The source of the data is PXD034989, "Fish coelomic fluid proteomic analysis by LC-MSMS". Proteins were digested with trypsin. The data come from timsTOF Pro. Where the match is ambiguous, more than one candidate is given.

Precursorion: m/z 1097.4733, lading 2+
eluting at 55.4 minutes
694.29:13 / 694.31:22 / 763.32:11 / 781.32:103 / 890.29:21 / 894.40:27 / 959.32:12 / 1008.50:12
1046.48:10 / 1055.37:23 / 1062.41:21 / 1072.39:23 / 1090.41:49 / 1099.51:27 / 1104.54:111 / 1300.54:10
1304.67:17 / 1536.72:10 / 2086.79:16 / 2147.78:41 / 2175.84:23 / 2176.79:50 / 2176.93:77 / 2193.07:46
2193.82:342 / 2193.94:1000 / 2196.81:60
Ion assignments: 2193.94 p | 1104.54 y10 | 781.32 y7 | 1090.41 b10 | 894.40 y8 | 1072.39 b10-H2O | 1062.41 a10 | 890.29 b8 | 694.29 y6 | 959.32 b9-H2O | 763.32 y7-H2O | 1300.54 b12
Putative IDs:
- GNDNEEC[+57.0215]ASLPLISGSNTC[+57.0215]R | 0.90
Mods: carbamidomethylation on C7 and carbamidomethylation on C19; Molecular formula: C85H140N28O36S2; Calculated monoisotopic mass: 2192.9426 Da; Error: -4.8 ppm; Explained intensity: 64%; Backbone bonds with an ion: 5 of 19; Neutral mass: 2192.932 Da